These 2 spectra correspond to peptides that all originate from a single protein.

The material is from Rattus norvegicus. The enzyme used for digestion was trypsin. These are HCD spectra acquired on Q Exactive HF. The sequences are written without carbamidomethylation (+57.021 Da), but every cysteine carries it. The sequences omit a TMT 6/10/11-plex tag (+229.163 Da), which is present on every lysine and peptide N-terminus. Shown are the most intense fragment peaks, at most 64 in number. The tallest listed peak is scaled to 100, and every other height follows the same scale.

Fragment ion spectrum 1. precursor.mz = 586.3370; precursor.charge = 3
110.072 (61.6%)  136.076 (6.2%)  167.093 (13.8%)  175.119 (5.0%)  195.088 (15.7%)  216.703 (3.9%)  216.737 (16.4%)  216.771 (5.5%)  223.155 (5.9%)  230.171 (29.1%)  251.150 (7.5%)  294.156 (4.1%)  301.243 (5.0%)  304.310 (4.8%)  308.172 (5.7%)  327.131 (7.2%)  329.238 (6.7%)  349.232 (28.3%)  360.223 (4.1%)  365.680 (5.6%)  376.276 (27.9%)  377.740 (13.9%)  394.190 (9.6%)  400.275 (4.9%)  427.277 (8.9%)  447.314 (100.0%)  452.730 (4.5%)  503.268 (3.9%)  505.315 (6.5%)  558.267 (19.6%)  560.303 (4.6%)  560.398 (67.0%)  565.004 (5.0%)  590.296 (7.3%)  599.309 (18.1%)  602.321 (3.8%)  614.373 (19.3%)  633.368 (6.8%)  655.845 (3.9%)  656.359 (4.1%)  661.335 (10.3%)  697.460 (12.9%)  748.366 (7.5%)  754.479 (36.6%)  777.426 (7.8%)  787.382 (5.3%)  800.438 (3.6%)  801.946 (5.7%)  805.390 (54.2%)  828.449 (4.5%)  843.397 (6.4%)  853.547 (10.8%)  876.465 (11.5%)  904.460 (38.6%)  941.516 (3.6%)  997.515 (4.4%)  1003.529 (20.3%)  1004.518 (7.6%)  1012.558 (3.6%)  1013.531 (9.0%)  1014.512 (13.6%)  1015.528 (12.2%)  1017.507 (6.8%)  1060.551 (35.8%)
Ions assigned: 376.276 -> y1 +K | 447.314 -> y2 +A | 560.398 -> y3 +L | 697.460 -> y4 +H | 349.232 -> y4++ | 754.479 -> y5 +G | 377.740 -> y5++ | 853.547 -> y6 +V | 427.277 -> y6++ | 505.315 -> y8++ +GV | 503.268 -> b3 +GSE | 590.296 -> b4 +S | 661.335 -> b5 +A | 748.366 -> b6 +S | 805.390 -> b7 +G | 904.460 -> b8 +V | 1003.529 -> b9 +V | 1060.551 -> b10 +G | 599.309 -> b11++ +H | 655.845 -> b12++ +L | 787.382 -> b7-H2O | 876.465 -> a8 | 167.093 -> int. GH-CO | 195.088 -> int. GH | 223.155 -> int. HL-CO | 251.150 -> int. HL | 294.156 -> int. VGH | 308.172 -> int. GHL | 110.072 -> immonium H | 230.171 -> tag ion
Proposed sequence: GSESASGVVGHLAK (confidence 0.99)

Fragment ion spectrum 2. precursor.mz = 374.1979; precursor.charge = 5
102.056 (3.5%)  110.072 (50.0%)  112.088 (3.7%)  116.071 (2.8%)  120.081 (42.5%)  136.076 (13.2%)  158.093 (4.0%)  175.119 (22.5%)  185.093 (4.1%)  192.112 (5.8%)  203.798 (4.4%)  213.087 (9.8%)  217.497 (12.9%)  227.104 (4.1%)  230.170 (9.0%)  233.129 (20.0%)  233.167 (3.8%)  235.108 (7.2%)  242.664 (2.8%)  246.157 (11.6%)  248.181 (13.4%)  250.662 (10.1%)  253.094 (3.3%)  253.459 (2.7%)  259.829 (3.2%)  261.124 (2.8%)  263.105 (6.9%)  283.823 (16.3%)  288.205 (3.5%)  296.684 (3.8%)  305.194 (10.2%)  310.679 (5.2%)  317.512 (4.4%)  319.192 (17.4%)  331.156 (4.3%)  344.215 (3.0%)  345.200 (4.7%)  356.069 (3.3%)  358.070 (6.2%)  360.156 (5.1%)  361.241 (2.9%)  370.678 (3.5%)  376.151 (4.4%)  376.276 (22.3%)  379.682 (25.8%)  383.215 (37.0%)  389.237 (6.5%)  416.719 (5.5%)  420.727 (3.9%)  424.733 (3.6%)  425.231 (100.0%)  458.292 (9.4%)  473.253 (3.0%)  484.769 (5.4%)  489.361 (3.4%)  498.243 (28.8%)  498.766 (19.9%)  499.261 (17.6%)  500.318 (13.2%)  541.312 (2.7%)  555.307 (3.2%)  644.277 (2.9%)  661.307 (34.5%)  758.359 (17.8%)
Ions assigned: 175.119 -> y1 +R | 246.157 -> y2 +A | 383.215 -> y3 +H | 192.112 -> y3++ | 498.243 -> y4 +D | 661.307 -> y5 +Y | 331.156 -> y5++ | 758.359 -> y6 +P | 379.682 -> y6++ | 253.459 -> y6+++ | 344.215 -> b1 +N | 500.318 -> b2 +R | 250.662 -> b2++ | 319.192 -> b3++ +H | 425.231 -> b5++ +PD | 283.823 -> b5+++ | 498.766 -> b6++ +F | 555.307 -> b7++ +L | 158.093 -> y1-NH3 | 644.277 -> y5-NH3 | 370.678 -> y6-H2O++ | 310.679 -> b3-NH3++ | 416.719 -> b5-NH3++ | 185.093 -> int. PD-CO | 213.087 -> int. PD | 233.129 -> int. PY-CO | 235.108 -> int. DF-CO | 253.094 -> int. DH | 261.124 -> int. PY | 263.105 -> int. DF | 360.156 -> int. PDF | 376.151 -> int. PYD | 110.072 -> immonium H | 112.088 -> immonium R-NH3 | 120.081 -> immonium F | 136.076 -> immonium Y | 230.170 -> tag ion
Proposed sequence: NRHPDFLPYDHAR (confidence 0.99)

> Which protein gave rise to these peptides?
Receptor-type tyrosine-protein phosphatase-like N (Ptprn, Q63259).

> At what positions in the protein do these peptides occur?
GSESASGVVGHLAK (227-240), NRHPDFLPYDHAR (742-754).

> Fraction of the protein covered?
The peptides cover 27 of the 983 residues, i.e. 3%.